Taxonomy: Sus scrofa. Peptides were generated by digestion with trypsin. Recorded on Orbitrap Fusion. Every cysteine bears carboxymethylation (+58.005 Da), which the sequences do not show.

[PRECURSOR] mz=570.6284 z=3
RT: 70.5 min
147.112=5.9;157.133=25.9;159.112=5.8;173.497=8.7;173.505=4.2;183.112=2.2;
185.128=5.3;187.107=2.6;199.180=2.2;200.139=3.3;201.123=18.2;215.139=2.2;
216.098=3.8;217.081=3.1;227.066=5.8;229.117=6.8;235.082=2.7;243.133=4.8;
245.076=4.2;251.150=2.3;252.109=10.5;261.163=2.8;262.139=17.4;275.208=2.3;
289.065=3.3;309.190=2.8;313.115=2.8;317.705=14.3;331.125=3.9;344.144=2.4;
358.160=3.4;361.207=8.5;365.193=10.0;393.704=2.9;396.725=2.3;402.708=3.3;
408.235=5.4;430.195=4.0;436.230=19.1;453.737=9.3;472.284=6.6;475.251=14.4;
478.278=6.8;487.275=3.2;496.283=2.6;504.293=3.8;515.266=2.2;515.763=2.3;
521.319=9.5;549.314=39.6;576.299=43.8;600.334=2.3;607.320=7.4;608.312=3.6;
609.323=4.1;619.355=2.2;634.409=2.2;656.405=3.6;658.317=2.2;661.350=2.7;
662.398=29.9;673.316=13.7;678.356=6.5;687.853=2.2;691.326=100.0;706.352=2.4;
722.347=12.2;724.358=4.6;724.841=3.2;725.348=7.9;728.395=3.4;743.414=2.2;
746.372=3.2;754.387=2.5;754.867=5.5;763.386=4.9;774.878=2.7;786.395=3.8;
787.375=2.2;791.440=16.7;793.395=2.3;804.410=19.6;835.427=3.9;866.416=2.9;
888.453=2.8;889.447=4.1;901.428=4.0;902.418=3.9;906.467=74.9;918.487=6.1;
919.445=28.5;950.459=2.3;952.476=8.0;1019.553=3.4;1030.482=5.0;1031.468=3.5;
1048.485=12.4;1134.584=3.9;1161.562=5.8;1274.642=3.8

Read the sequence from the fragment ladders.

The precursor, m/z 570.6284 with charge state 3+, has neutral mass 1708.863 Da.

y fragments, read from the C-terminus, starting with one water and one proton (19.018):
y1 147.112: +128.094 = K
y2 262.139: +115.027 = D
y3 361.207: +99.068 = V
y4 475.251: +114.044 = N
y5 576.299: +101.048 = T
y6 691.326: +115.027 = D
y7 804.410: +113.084 = L/I
y9 1048.485: +244.075 = a gap, perhaps D + E, or M(+15.99) + P
y10 1161.562: +113.077 = L/I
y11 1274.642: +113.080 = L/I
MH+ exceeds the last y ion by 435.23, corresponding to a gap that this step does not resolve

In the b series, reading runs from the N-terminus and begins at a proton (1.007):
b2 185.128: +184.121 = a gap, perhaps A + L/I
b4 436.230: +251.102 = a gap, perhaps H + N
b5 549.314: +113.084 = L/I
b6 662.398: +113.084 = L/I
b7 791.440: +129.042 = E
b8 906.467: +115.027 = D
b9 1019.553: +113.086 = L/I
b10 1134.584: +115.031 = D

So far the sequence reads {184.121}{251.102}LLEDLDTNVDK, with masses in place of the unread parts. Mass does not tell L from I, so L stands for either.

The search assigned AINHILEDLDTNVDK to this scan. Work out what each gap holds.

184.121 Da is AI, whose residues add up to 184.121.
251.102 Da is NH, whose residues add up to 251.102.
The whole peptide comes to 1708.863 Da, against 1708.863 measured.

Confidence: confident, 99%
Peak annotations: y1 (147.112); a2 (157.133); b2 (185.128); internal DL-CO (201.123); internal LE-CO (215.139); internal TN (216.098); internal DT (217.081); internal ED-H2O (227.066); internal DL (229.117); internal LE (243.133); internal ED (245.076); internal HI (251.150); internal NH (252.109); y2 (262.139); internal DTN-H2O (313.115); internal DTN (331.125); internal DLD (344.144); internal LED (358.160); y3 (361.207); internal INH (365.193); y7-H2O++ (393.704); y7++ (402.708); a4 (408.235); internal DTNV (430.195); b4 (436.230); b8++ (453.737); y4 (475.251); internal INHI (478.278); a5 (521.319); b5 (549.314); y5 (576.299); b6 (662.398); y6-H2O (673.316); y6 (691.326); y12++ (706.352); y13-NH3++ (754.867); y7-H2O (786.395); y7-NH3 (787.375); b7 (791.440); y7 (804.410); b8-H2O (888.453); b8-NH3 (889.447); y8-H2O (901.428); b8 (906.467); b9 (1019.553); y9 (1048.485); b10 (1134.584); y10 (1161.562); y11 (1274.642)